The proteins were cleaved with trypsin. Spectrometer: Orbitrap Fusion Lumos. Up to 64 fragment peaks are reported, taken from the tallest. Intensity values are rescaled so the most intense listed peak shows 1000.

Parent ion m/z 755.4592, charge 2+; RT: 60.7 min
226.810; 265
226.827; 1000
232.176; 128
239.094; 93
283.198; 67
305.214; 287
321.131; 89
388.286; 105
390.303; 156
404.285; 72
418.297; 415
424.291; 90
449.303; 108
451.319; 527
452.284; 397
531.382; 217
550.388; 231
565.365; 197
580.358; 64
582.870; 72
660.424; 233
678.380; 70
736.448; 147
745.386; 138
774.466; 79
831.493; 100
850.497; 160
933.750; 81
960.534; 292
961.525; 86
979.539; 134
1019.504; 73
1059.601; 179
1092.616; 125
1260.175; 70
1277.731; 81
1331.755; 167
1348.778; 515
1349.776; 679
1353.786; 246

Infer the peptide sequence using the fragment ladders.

In neutral form, the 2+ precursor at m/z 755.4592 has a mass of 1508.904 Da.

y ladder from the C-terminus, baseline water + proton = 19.018:
y1 451.319: +432.301 = K(+304.21)
y2 550.388: +99.069 = V
y(n) 736.448: +186.060 = possibly W, or A + D, or E + G (order not shown)
y(n) 850.497: +114.049 = N
y(n) 979.539: +129.042 = E
y(n) 1092.616: +113.077 = L/I
Intact peptide (MH+) less the final y ion: 417.30 = L/I with the terminal +304.21

In the b series, reading runs from the N-terminus and begins at a proton (1.007):
b1 418.297: +417.290 = L/I with the terminal +304.21
b2 531.382: +113.085 = L/I
b3 660.424: +129.042 = E
b4 774.466: +114.042 = N
b5 831.493: +57.027 = G
b6 960.534: +129.041 = E
b7 1059.601: +99.067 = V
Final b -> MH+ less water: 432.30 = K(+304.21)

[TMTpro]-ILENGEVK[TMTpro], calculated mass 1508.906 Da, is the peptide that was matched. Caveat: nothing in these steps tells L from I.

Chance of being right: 0.99
Interpreted peaks: y1 at 451.319, b1 at 418.297, b6 at 960.534, tag ion at 305.214, b3 at 660.424, y2 at 550.388, b2 at 531.382, b7 at 1059.601, y5 at 850.497, a1 at 390.303, y4 at 736.448, y6 at 979.539, y7 at 1092.616, b5 at 831.493, y6-H2O at 961.525, b4 at 774.466